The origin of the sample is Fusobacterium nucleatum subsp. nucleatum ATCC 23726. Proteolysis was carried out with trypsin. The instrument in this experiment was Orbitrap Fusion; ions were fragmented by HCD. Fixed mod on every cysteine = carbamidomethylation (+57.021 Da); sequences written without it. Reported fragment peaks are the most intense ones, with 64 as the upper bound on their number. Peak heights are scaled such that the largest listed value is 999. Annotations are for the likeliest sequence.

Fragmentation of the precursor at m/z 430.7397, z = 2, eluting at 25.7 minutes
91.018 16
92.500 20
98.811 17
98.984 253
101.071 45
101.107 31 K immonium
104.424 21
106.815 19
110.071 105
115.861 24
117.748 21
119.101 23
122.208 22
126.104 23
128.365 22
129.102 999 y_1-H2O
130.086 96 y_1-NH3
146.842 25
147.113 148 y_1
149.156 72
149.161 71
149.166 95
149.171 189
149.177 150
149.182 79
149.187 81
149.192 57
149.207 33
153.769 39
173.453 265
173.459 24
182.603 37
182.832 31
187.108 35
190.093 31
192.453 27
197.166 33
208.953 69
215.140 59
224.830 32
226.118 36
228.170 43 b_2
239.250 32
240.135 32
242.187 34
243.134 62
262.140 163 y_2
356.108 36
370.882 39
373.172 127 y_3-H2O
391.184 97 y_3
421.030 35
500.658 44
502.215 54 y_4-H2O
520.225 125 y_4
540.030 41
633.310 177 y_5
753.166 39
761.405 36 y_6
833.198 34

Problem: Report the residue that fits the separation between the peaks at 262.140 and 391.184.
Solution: The gap comes to 129.044. The residue that fits is glutamate (E), residue mass 129.043.

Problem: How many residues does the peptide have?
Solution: Length: 7 residues.

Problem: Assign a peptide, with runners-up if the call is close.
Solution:
1) VKIEEDK (secure, 99%)

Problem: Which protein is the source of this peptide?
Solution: Phosphoglycerate kinase (pgk, Q8RFN7), residues 62 to 68.